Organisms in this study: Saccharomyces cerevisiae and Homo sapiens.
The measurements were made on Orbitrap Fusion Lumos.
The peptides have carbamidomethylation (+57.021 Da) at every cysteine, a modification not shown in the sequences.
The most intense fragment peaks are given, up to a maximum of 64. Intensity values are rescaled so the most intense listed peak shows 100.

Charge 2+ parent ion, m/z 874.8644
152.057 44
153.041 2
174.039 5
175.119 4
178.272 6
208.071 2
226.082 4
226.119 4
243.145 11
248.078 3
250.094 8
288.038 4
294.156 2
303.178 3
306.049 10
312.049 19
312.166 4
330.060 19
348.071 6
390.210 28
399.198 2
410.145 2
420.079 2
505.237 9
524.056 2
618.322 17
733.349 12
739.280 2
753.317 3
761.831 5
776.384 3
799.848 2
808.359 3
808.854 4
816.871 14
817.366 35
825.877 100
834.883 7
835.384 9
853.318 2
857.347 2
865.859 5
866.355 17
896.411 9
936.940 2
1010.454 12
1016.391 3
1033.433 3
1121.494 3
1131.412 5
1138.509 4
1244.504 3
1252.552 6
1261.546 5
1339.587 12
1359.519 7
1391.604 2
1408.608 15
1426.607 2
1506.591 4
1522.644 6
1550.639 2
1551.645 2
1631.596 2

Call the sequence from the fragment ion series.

Precursor m/z = 874.8644, charge = 2+, neutral mass = 1747.714 Da.

In the y series, reading runs from the C-terminus and begins at water plus a proton (19.018):
y1 175.119: +156.101 = R
y ion 303.178: +128.059 = maybe Q, or A + G; order not shown
y ion 390.210: +87.032 = S
y ion 505.237: +115.027 = D
y ion 618.322: +113.085 = L/I
y ion 733.349: +115.027 = D
y ion 896.411: +163.062 = Y
y ion 1010.454: +114.043 = N
y ion 1138.509: +128.055 = Q
y ion 1252.552: +114.043 = N
y ion 1339.587: +87.035 = S
y ion 1506.591: +167.004 = S(+79.97)
MH+ - last y ion: 242.13 = maybe E + L/I, or K + N; order not shown

In the b series, reading runs from the N-terminus and begins at a proton (1.007):
b2 243.145: +242.138 = maybe E + L/I, or K + N; order not shown
b3 410.145: +167.000 = S(+79.97)
b ion 739.280: +329.135 = a gap of unknown composition
b ion 853.318: +114.038 = N
b ion 1016.391: +163.073 = Y
b ion 1131.412: +115.021 = D
b ion 1244.504: +113.092 = L/I
b ion 1359.519: +115.015 = D

From these steps alone: (242.138 Da)S(ph)SNQNYDLDS(128.059 Da)R. Each L may be isoleucine.

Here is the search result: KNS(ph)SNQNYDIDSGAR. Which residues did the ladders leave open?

242.138: KN, 242.138 by calculation
128.059: GA, 128.059 by calculation
Its calculated mass is 1747.716 Da, and the precursor gives 1747.714.

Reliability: 0.98
What each peak is: 175.12 is y1, 226.12 is b2-NH3, 243.15 is b2, 303.18 is y3, 312.17 is b3-H3PO4, 390.21 is y4, 399.20 is b4-H3PO4, 410.15 is b3, 505.24 is y5, 618.32 is y6, 733.35 is y7, 739.28 is b6, 761.83 is y14-H3PO4^2, 825.88 is p-H3PO4^2, 853.32 is b7, 865.86 is p-H2O^2, 866.36 is p-NH3^2, 896.41 is y8, 1010.45 is y9, 1016.39 is b8, 1033.43 is b9-H3PO4, 1121.49 is y10-NH3, 1131.41 is b9, 1138.51 is y10, 1244.50 is b10, 1252.55 is y11, 1261.55 is b11-H3PO4, 1339.59 is y12, 1359.52 is b11, 1408.61 is y13-H3PO4, 1506.59 is y13, 1522.64 is y14-H3PO4